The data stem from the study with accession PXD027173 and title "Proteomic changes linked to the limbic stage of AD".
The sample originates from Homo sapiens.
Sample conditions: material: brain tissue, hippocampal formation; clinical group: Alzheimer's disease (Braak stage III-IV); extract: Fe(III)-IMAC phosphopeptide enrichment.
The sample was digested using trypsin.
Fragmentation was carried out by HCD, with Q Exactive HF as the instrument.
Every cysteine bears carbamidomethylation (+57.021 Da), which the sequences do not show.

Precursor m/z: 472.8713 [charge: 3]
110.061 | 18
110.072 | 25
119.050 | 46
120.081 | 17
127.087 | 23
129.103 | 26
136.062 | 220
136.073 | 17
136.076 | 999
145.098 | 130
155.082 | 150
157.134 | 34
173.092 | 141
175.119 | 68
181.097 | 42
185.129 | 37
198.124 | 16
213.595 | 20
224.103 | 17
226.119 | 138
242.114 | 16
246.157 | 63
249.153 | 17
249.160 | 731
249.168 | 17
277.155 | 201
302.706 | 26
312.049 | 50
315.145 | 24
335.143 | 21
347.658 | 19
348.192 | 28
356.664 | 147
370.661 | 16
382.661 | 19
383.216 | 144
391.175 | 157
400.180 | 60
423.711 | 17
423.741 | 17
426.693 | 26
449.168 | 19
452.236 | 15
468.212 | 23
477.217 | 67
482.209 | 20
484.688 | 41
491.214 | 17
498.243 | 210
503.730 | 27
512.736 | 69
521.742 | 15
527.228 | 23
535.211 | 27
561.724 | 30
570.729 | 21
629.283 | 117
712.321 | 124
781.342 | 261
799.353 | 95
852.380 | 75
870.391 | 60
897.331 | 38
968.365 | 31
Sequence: YLATAST[Phospho]MDHAR
Probability: 95%
PTMs: phosphorylation on T7 | Calculated mass: 1415.5905 Da | Precursor mass error: +1.1 ppm | Intensity explained: 70% | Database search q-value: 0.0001 | Taxon: Homo sapiens | Measured neutral mass: 1415.592 Da | Order taken from the database: Y1-L2, S6-T7
Annotation: 175.12: y1; 246.16: y2; 383.22: y3; 498.24: y4; 629.28: y5; 315.15: y5 2+; 897.33: y7; 449.17: y7 2+; 968.37: y8; 484.69: y8 2+; 535.21: y9 2+; 570.73: y10 2+; 277.16: b2; 348.19: b3; 712.32: y6-H3PO4; 356.66: y6-H3PO4 2+; 799.35: y7-H3PO4; 400.18: y7-H3PO4 2+; 870.39: y8-H3PO4; 521.74: y10-H3PO4 2+; 561.72: y10-H2O 2+; 249.16: a2; 145.10: AT-CO internal; 155.08: AT-H2O internal; 157.13: LA-CO internal; 173.09: AT internal; 185.13: LA internal; 110.07: Imm-H; 136.08: Imm-Y